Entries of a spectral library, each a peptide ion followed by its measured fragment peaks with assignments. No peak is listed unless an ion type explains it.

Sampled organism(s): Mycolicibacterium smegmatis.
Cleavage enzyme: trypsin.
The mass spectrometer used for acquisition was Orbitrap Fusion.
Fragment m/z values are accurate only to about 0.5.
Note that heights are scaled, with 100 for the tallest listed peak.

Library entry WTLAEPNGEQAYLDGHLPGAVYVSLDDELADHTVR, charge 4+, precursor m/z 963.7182
136.1/46 imm(Y)
159.1/79 imm(W)
175.1/23 y1
260.2/35 a2
270.2/72 b2-H2O
288.2/49 b2
314.3/25 y5++
375.3/18 y3
401.2/18 b3
512.3/66 y4
513.3/23 y4 13C
583.3/21 b5-H2O
601.3/24 b5
627.4/23 y5
698.4/41 y6 or b6
811.4/43 y7
812.6/22 y7 13C
817.1/22 y14++
940.5/29 y8
979.3/92 y18++
1055.5/35 y9
1085.0/100 y30+++
1170.6/47 y10
1171.6/25 y10 13C
1283.6/18 y11
1370.6/45 y12
1371.7/34 y12 13C
Posterior probability: 99%

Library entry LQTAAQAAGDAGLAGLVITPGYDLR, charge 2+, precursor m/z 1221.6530
136.1/17 imm(Y)
175.2/33 y1
242.2/30 b2
271.2/25 y2-NH3
288.2/85 y2
325.2/16 b3-H2O
343.2/19 b3
414.3/14 b4
467.3/13 b5-H2O
468.3/14 b5-NH3
485.3/24 b5
595.3/12 b6-H2O
613.4/15 b6
666.4/12 b7-H2O
667.4/16 b7-NH3
684.4/16 b7
720.4/100 y6
721.4/44 y6 13C
821.5/57 y7
822.4/32 y7 13C
934.5/37 y8
935.5/22 y8 13C
1033.6/28 y9
1034.7/21 y9 13C
1203.7/32 y11
1204.7/26 y11 13C
1274.7/23 y12
Posterior probability: 99%

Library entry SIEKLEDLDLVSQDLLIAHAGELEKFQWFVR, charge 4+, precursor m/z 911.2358
159.1/27 imm(W)
173.1/87 a2
175.1/49 y1
201.2/56 b2
441.4/27 b4-NH3
522.3/26 b9++
571.4/45 b5
859.7/55 y14++
916.4/81 y15++
972.8/49 y16++
1010.5/29 y7
1029.1/30 y17++
1043.6/59 b9
1044.5/41 b9 13C
1087.0/46 y18++
1194.4/100 y20++
1243.6/33 y21++
Posterior probability: 99%

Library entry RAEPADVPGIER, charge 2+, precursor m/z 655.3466
129.2/10 a1
175.1/38 y1
228.2/9 b2
357.2/39 b3
447.7/16 b9++
474.3/7 y4
554.3/7 y5-NH3
571.3/13 y5
640.3/100 b6
641.3/10 b6 13C
646.7/54 p-H2O++
670.4/85 y6
671.4/11 y6 13C
739.4/11 b7
893.3/6 b9
953.6/31 y9
954.6/9 y9 13C
1135.6/14 b11
1153.7/9 y11
Posterior probability: 99%